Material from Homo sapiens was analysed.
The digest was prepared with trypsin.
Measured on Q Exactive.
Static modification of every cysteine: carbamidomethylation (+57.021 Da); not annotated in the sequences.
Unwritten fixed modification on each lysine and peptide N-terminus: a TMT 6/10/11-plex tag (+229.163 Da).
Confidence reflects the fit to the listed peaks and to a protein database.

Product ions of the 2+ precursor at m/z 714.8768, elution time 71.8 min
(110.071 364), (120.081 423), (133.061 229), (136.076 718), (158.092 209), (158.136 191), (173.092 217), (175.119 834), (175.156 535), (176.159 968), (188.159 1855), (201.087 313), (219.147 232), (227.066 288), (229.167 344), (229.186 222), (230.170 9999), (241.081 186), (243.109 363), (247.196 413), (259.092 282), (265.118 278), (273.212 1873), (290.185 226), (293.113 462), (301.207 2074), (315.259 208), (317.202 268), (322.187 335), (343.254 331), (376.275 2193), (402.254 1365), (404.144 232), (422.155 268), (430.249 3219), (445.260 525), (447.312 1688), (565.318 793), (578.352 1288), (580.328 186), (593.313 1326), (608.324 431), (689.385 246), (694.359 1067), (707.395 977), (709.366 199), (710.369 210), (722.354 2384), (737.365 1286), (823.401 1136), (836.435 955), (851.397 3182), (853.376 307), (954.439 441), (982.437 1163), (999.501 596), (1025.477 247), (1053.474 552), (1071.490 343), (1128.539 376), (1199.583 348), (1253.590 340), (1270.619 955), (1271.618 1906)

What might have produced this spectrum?
AQ(deam)YEEMAK
Estimated probability: 0.99
Other possibilities: n/a

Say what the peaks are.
{"y1 +K": 376.275, "y2 +A": 447.312, "y3 +M": 578.352, "y4 +E": 707.395, "y5 +E": 836.435, "y6 +Y": 999.501, "y7 +Q(deam)": 1128.539, "b1 +A": 301.207, "b2 +Q(deam)": 430.249, "b3 +Y": 593.313, "b4 +E": 722.354, "b5 +E": 851.397, "b6 +M": 982.437, "b7 +A": 1053.474, "y4-H2O": 689.385, "a1": 273.212, "a2": 402.254, "a3": 565.318, "a4": 694.359, "a5": 823.401, "a6": 954.439, "a7": 1025.477, "internal-EE-H2O": 241.081, "internal-EE": 259.092, "internal-Q(deam)Y-CO": 265.118, "internal-Q(deam)Y": 293.113, "internal-Q(deam)YE-H2O": 404.144, "internal-Q(deam)YE": 422.155, "Imm-Y": 136.076, "tag ion": 230.170}

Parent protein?
Keratin, type II cytoskeletal 7 (KRT7, P08729), residues 266 to 273.